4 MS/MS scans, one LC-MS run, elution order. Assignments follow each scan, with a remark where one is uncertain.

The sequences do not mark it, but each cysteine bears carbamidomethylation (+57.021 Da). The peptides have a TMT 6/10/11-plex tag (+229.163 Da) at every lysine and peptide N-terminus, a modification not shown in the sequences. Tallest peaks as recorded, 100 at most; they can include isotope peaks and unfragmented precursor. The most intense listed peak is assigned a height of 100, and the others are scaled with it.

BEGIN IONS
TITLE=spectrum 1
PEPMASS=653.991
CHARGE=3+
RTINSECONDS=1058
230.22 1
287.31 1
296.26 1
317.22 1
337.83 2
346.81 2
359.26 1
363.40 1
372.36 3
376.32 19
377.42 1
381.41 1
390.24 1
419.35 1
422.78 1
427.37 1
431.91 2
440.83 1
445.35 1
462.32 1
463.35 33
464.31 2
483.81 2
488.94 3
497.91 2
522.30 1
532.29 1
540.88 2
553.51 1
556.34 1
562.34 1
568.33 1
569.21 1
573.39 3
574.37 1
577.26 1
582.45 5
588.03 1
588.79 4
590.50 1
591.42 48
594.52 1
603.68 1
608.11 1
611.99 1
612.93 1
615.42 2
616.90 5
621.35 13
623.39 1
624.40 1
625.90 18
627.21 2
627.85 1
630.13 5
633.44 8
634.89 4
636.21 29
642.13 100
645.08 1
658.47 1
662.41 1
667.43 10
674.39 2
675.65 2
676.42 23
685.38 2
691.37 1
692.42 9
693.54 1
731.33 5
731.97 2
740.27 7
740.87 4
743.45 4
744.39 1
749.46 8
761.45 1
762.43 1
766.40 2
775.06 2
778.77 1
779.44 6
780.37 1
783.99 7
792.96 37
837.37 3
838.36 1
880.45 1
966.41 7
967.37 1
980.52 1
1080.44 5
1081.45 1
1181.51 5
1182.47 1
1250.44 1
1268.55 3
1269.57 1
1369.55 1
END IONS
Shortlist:
1. EYEDAENTSTQSK (prob. 99%)
PTMs: only the fixed ones
Monoisotopic mass: 1958.9475 Da
Source protein: G kinase-anchoring protein 1 (GKAP1, Q5VSY0)
Organism: Homo sapiens
Order taken from the database: E1-D4
Peaks accounted for: {"376.32": "y_1", "463.35": "y_2", "692.42": "y_4", "346.81": "y_4²⁺", "779.44": "y_5", "497.91": "y_7²⁺", "766.40": "b_4", "837.37": "b_5", "966.41": "b_6", "1080.44": "b_7", "1181.51": "b_8", "1268.55": "b_9", "634.89": "b_9²⁺", "685.38": "b_10²⁺", "749.46": "b_11²⁺", "792.96": "b_12²⁺", "573.39": "y_3-H2O", "488.94": "y_7-H2O²⁺", "588.79": "y_9-H2O²⁺", "582.45": "b_8-H2O²⁺", "625.90": "b_9-H2O²⁺", "676.42": "b_10-H2O²⁺", "740.27": "b_11-H2O²⁺", "783.99": "b_12-H2O²⁺", "591.42": "y_3 or b_8²⁺", "377.42": "y_1 M+1", "464.31": "y_2 M+1", "574.37": "y_3-H2O M+1", "693.54": "y_4 M+1", "780.37": "y_5 M+1", "838.36": "b_5 M+1", "967.37": "b_6 M+1", "1081.45": "b_7 M+1", "1182.47": "b_8 M+1", "1269.57": "b_9 M+1"}

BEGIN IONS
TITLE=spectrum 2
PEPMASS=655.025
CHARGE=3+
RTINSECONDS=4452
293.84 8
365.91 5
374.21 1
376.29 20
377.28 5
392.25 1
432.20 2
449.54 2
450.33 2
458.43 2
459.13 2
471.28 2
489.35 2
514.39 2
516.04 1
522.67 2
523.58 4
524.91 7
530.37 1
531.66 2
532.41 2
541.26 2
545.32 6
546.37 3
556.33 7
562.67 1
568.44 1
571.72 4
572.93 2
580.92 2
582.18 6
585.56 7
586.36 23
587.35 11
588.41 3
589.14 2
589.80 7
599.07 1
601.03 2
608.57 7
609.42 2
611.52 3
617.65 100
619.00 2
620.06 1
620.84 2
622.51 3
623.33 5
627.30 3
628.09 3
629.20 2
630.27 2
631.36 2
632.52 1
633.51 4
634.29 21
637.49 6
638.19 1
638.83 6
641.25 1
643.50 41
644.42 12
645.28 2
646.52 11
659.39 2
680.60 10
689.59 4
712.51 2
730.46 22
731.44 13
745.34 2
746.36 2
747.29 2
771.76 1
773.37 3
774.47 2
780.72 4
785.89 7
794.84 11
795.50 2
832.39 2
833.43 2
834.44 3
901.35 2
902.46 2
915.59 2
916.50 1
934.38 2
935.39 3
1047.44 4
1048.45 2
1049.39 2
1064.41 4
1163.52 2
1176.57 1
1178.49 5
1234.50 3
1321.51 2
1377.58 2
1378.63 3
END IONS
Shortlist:
1. SDLIDQM[+15.9949]NASGPIK (prob. 99%)
PTMs: oxidation on M7
Monoisotopic mass: 1962.0498 Da
Source protein: Lymphoid-specific helicase (HELLS, Q9NRZ9)
Organism: Homo sapiens
Order taken from the database: S1-D2, I4-D5, Q6-M7, N8-A9
Peaks accounted for: {"376.29": "y_1", "489.35": "y_2", "586.36": "y_3", "643.50": "y_4", "730.46": "y_5", "915.59": "y_7", "458.43": "y_7²⁺", "432.20": "b_2", "545.32": "b_3", "773.37": "b_5", "524.91": "b_7²⁺", "617.65": "b_9²⁺", "794.84": "b_13²⁺", "680.60": "b_11-H2O²⁺", "377.28": "y_1 M+1", "587.35": "y_3 M+1", "644.42": "y_4 M+1", "731.44": "y_5 M+1"}

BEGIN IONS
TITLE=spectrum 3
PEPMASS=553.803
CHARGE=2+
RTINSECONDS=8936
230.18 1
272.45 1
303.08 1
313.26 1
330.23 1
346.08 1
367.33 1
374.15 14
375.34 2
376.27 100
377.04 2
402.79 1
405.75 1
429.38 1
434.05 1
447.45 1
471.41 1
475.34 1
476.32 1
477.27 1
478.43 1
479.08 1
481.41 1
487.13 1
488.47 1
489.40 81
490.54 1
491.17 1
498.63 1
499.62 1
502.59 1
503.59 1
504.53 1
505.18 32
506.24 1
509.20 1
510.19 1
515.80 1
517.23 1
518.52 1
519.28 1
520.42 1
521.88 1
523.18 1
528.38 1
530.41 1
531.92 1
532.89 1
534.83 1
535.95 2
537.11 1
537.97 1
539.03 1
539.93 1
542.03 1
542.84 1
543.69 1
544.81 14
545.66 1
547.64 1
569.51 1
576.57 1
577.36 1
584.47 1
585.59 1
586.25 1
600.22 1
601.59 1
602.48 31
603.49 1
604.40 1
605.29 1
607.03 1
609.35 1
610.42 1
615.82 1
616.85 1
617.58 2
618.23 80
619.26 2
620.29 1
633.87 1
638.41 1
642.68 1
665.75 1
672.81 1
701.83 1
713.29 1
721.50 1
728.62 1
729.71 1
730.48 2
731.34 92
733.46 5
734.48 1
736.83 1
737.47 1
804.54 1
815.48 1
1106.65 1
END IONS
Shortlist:
1. M[+15.9949]LGAQWR (prob. 80%)
Peaks accounted for: {"489.40": "y_3", "618.23": "b_4", "544.81": "prec-H2O²⁺", "490.54": "y_3 M+1", "619.26": "b_4 M+1"}

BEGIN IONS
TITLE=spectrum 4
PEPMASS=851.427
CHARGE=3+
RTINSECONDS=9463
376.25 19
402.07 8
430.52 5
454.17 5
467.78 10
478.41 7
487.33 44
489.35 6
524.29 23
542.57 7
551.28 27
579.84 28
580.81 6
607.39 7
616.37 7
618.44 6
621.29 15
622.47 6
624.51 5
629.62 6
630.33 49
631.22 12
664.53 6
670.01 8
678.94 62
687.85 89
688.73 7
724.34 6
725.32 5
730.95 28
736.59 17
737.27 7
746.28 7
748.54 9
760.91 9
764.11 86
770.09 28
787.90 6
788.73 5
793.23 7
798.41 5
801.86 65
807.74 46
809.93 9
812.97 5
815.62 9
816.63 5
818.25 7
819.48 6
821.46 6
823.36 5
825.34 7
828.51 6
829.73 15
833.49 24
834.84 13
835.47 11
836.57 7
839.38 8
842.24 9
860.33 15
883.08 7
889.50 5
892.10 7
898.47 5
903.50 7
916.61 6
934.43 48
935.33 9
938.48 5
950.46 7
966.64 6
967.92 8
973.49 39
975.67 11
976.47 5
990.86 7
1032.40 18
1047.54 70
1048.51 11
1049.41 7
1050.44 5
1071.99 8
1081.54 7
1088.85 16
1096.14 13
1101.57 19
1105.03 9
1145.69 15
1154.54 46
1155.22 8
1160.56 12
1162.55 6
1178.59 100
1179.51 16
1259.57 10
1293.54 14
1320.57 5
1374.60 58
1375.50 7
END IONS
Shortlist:
1. QGSEDNLQGTDPPPVGEEEVLL (prob. 90%)
PTMs: only the fixed ones
Monoisotopic mass: 2551.2492 Da
Source protein: Isoform 3 of Calcium/calmodulin-dependent protein kinase kinase 2 (CAMKK2, Q96RR4-3)
Organism: Homo sapiens
Order taken from the database: Q1-D5, V15-E19
Peaks accounted for: {"1081.54": "y_10", "1178.59": "y_11", "1293.54": "y_12", "746.28": "b_5", "860.33": "b_6", "973.49": "b_7", "487.33": "b_7²⁺", "1101.57": "b_8", "551.28": "b_8²⁺", "579.84": "b_9²⁺", "1259.57": "b_10", "630.33": "b_10²⁺", "1374.60": "b_11", "687.85": "b_11²⁺", "736.59": "b_12²⁺", "833.49": "b_14²⁺", "1105.03": "b_19²⁺", "1154.54": "b_20²⁺", "1160.56": "y_11-H2O", "678.94": "b_11-H2O²⁺", "1096.14": "b_19-H2O²⁺", "1145.69": "b_20-H2O²⁺", "1179.51": "y_11 M+1", "1375.50": "b_11 M+1"}

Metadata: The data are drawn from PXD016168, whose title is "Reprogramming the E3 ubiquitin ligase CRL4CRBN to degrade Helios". In terms of species, the sample is from Homo sapiens. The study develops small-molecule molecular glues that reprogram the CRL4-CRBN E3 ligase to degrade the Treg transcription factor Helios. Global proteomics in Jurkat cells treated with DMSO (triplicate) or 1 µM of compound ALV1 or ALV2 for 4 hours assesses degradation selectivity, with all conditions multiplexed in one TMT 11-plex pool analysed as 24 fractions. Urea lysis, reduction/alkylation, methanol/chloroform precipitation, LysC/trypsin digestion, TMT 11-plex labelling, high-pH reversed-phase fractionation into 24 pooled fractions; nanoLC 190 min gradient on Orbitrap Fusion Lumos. Conditions of this sample: run type: fraction series; strain: Jurkat; material: cells; health: T-cell acute lymphoblastic leukemia cell line; time: 4 hours; tmt channels: vehicle (DMSO) x3, ALV1 1 µM, ALV2 1 µM; fraction: 1. Cleaved with trypsin. Run on Orbitrap Fusion Lumos, fragmented with CID. Fragments were measured at unit resolution, so match them within 0.5 m/z.